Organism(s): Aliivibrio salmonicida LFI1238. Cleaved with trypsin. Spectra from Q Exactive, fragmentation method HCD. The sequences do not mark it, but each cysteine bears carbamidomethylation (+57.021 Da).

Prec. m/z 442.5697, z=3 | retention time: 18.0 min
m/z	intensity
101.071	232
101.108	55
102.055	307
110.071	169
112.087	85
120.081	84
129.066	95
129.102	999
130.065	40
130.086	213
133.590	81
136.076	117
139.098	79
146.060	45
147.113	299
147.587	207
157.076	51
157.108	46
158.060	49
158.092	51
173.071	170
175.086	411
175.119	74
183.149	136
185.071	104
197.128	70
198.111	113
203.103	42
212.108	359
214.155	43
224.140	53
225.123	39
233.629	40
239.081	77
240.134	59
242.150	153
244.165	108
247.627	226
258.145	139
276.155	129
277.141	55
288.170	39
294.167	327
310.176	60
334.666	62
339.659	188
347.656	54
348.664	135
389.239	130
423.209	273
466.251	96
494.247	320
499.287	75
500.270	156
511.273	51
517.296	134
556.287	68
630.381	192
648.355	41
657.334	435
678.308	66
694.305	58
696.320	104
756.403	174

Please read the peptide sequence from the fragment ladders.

The 3+ precursor at m/z 442.5697 corresponds to a neutral mass of 1324.687 Da.

The y ions, taken from the C-terminus, build up from water plus a proton (19.018):
y1 147.113: +128.095 = K
y2 276.155: +129.042 = E
y3 389.239: +113.084 = L/I
y4 517.296: +128.057 = Q
y5 630.381: +113.085 = L/I
The gap from the last y ion to the whole peptide (MH+) is 695.31, which corresponds to an unread stretch

b series | from N-terminus | start H+ (1.007):
b2 294.167: +293.160 = a gap that could be H + R
b3 423.209: +129.042 = E
b4 494.247: +71.038 = A
b 696.320: +202.073 = a gap that could be A + M, or D + S

Partial sequence: [293.160]EA[202.073]LQLEK. Each L may be isoleucine.

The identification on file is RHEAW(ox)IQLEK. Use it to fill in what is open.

Gap 293.160 -> RH (293.160)
Gap 202.073 -> W(ox) (202.074)
Calculated mass 1324.689 Da; observed 1324.687 Da.

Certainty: 90%
Peak annotations: y1 at 147.113, y2 at 276.155, y3 at 389.239, y4 at 517.296, y5 at 630.381, b2 at 294.167, b2(2+) at 147.587, b3 at 423.209, b3(2+) at 212.108, b4 at 494.247, b4(2+) at 247.627, b5 at 696.320, b5(2+) at 348.664, y1-18 at 129.102, y1-17 at 130.086, y2-18 at 258.145, y4-18 at 499.287, y4-17 at 500.270, b2-17 at 277.141, b3-18(2+) at 203.103, b5-18 at 678.308, b5-18(2+) at 339.659, a4 at 466.251, int. IQ-28 at 214.155, int. IQ at 242.150, immonium Q at 101.071, immonium K at 101.108, immonium E at 102.055, immonium H at 110.071, immonium R-17 at 112.087